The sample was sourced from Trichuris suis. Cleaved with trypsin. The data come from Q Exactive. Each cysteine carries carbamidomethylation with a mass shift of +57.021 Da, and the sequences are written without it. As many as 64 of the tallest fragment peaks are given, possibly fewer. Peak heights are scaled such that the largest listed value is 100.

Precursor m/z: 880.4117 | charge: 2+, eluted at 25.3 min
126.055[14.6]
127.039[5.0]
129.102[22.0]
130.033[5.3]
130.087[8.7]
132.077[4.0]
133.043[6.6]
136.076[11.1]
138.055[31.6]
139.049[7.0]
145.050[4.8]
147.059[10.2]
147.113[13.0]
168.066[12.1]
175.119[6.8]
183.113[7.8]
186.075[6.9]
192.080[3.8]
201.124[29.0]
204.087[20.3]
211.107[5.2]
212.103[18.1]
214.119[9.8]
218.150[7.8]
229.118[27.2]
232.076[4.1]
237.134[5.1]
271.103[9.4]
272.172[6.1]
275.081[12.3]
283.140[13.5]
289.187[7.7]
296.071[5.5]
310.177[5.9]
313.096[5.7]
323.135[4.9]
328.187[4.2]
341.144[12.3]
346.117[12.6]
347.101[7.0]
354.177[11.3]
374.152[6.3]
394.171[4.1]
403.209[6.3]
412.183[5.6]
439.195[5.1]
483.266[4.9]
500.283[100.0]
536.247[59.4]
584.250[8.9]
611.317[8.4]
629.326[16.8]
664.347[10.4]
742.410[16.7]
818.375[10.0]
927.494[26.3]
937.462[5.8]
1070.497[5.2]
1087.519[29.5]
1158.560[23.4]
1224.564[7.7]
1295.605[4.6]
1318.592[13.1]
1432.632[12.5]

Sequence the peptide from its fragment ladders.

Precursor: m/z 880.4117; charge: 2+; neutral mass: 1758.809 Da.

Reading from the C-terminal end, the y series starts at water plus a proton (19.018):
y1 147.113: +128.095 = K
y2 218.150: +71.037 = A
y3 289.187: +71.037 = A
y5 500.283: +211.096 = a gap that could be N + P
y6 629.326: +129.043 = E
y7 742.410: +113.084 = L/I
y9 927.494: +185.084 = a gap that could be A + N, or G + Q
y10 1087.519: +160.025 = C(+57.02)
y11 1158.560: +71.041 = A
y12 1318.592: +160.032 = C(+57.02)
y13 1432.632: +114.040 = N
Between the last y ion and the whole peptide (MH+): 327.18 = an unread stretch

b ladder (N-terminus first), start = proton (1.007):
b2 229.118: +228.111 = a gap that could be D + L/I, or E + V, or M + P
b3 328.187: +99.069 = V

The steps fix [228.111]VNCAC[185.084]LE[211.096]AAK, where a mass stands for residues that they leave open. Any L could be I.

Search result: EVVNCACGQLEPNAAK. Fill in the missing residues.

- EV: calculated 228.111, observed 228.111
- GQ: calculated 185.080, observed 185.084
- PN: calculated 211.096, observed 211.096
Peptide mass: 1758.803 Da (calculated).

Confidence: near certain, 99%
Marked peaks: 500.283 (y5), 1087.519 (y10), 201.124 (a2), 229.118 (b2), 927.494 (y9), 1158.560 (y11), 129.102 (y1-18), 212.103 (internal PN), 629.326 (y6), 742.410 (y7), 283.140 (internal PNA), 1318.592 (y12), 147.113 (y1), 346.117 (internal NCA), 1432.632 (y13), 275.081 (internal NC), 341.144 (internal EPN), 354.177 (internal PNAA), 214.119 (internal VN), 584.250 (b5-18), 130.087 (y1-17), 611.317 (y6-18), 218.150 (y2), 289.187 (y3), 133.043 (imm C(cam)), 374.152 (internal VNC), 310.177 (b3-18), 412.183 (internal EPNA), 211.107 (b2-18), 1070.497 (y10-17), 323.135 (internal EPN-18), 328.187 (b3), 232.076 (internal CA)